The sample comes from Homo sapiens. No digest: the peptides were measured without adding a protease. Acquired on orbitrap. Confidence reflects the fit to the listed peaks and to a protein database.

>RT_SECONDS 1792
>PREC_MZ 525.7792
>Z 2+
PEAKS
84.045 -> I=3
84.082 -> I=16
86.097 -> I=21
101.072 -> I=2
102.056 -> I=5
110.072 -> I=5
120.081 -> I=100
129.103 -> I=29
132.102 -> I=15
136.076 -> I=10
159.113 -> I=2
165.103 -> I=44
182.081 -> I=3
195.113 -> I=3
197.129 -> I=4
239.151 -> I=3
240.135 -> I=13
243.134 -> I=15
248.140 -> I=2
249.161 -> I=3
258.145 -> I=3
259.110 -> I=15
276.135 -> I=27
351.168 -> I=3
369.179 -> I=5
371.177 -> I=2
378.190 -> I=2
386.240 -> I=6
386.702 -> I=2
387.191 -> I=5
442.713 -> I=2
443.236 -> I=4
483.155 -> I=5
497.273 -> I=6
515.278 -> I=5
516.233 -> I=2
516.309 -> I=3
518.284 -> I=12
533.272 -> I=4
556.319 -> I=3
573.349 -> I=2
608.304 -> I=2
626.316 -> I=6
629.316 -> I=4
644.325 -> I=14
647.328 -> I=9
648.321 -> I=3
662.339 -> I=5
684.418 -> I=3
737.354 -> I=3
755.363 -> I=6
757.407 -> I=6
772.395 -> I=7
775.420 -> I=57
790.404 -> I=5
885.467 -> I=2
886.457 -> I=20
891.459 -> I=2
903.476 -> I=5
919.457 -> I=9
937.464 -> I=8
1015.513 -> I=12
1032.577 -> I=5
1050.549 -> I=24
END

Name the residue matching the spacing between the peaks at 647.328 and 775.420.
A residue mass of 128.095, that of lysine (K), matches the observed gap of 128.092.

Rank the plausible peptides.
FQKEKEEL
How sure: 0.99

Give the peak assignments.
84.045: immonium E-H2O; 84.082: immonium K-NH3; 86.097: immonium L/I; 101.072: immonium Q; 102.056: immonium E; 120.081: immonium F; 132.102: y1; 240.135: internal KE-H2O; 243.134: y2-H2O; 248.140: a2; 258.145: internal KE; 259.110: b2-NH3; 276.135: b2; 386.240: internal KEK; 386.702: b6-H2O++; 387.191: b6-NH3++; 443.236: y7-H2O++; 516.233: internal EKEE; 518.284: y4; 533.272: b4; 629.316: y5-H2O; 647.328: y5; 757.407: y6-H2O; 772.395: b6-H2O; 775.420: y6; 790.404: b6; 885.467: y7-H2O; 886.457: y7-NH3; 891.459: a7; 903.476: y7; 919.457: b7; 1050.549: prec

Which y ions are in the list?
y1, y4, y5, y6 and y7.

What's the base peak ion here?
m/z 120.081 is labelled immonium F, which refers to the immonium ion of phenylalanine.